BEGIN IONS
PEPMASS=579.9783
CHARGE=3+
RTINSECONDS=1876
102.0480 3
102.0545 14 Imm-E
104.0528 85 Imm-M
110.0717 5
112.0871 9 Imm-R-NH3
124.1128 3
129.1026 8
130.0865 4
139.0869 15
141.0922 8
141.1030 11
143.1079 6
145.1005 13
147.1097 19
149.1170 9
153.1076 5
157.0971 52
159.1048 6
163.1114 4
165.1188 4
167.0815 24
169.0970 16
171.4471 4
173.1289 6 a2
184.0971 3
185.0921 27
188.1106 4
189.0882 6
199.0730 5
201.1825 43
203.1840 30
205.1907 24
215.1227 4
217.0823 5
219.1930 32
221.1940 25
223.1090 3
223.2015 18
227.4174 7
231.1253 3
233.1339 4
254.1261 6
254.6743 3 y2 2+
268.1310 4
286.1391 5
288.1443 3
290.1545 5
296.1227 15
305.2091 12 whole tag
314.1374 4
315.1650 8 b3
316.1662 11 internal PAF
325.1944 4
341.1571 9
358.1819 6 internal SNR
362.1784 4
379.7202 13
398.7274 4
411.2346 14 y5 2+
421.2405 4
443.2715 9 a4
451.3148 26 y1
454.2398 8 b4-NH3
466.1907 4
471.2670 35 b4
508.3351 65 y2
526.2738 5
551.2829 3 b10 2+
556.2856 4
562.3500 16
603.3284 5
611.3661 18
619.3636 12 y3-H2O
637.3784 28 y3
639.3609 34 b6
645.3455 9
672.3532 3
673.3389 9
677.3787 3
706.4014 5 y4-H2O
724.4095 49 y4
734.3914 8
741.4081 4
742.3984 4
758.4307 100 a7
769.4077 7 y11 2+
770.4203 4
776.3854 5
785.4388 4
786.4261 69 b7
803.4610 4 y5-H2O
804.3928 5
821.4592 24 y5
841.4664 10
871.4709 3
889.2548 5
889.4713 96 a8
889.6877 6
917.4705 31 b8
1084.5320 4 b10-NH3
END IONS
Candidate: LSNRPAFMPSEGK[+304.2054] 0.50 / ISNRPAFMPSEGK[+304.2054] 0.50
Mass alone cannot separate the I and L versions.

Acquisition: The sample originates from Capra hircus. Sample conditions: strain: Anhui white goat; material: ovary; itraq mix: prepubertal and pubertal ovaries. For digestion, trypsin was used. Instrument | Q Exactive HF.